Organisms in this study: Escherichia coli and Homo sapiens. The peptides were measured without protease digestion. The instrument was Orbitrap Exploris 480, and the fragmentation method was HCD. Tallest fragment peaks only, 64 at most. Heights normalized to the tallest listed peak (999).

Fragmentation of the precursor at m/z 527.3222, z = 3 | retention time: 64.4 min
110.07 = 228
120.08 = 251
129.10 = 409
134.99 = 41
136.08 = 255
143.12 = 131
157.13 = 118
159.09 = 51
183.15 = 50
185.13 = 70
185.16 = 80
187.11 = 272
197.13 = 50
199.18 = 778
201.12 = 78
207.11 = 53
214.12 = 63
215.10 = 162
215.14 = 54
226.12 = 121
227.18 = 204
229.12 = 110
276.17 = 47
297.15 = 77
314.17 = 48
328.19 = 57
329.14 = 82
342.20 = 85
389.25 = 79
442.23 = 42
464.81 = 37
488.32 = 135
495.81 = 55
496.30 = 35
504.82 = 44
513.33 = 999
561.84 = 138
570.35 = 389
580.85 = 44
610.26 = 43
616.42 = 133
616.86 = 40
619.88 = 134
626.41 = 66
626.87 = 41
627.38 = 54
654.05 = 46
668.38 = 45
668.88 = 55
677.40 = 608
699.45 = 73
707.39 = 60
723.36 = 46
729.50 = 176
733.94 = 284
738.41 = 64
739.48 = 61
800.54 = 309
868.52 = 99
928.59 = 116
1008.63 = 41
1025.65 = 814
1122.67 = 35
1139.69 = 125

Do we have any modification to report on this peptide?
No.

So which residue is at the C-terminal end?
Residue: threonine (T).

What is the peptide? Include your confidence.
ILDVNPQALKVLRT (0.99)

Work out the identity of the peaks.
157.13 (int AL-CO) | 185.13 (int AL) | 187.11 (int DV-CO) | 199.18 (a2+) | 201.12 (int LD-CO) | 214.12 (int VN) | 215.10 (int DV) | 226.12 (int PQ) | 227.18 (b2+) | 229.12 (int LD) | 276.17 (y2+) | 297.15 (int PQA) | 328.19 (int LDV) | 329.14 (int DVN) | 342.20 (b3+) | 389.25 (y3+) | 442.23 (int LDVN) | 464.81 (y8++) | 488.32 (y4+) | 504.82 (y9-NH3++) | 513.33 (y9++) | 561.84 (y10-NH3++) | 570.35 (y10++) | 619.88 (y11++) | 668.88 (y12-NH3++) | 677.40 (y12++) | 729.50 (y6+) | 733.94 (y13++) | 800.54 (y7+) | 928.59 (y8+) | 1008.63 (y9-NH3+) | 1025.65 (y9+) | 1122.67 (y10-NH3+) | 1139.69 (y10+)

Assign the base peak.
The peak at m/z 513.33 belongs to y9++, i.e. the last 9 residues (PQALKVLRT), charge 2+.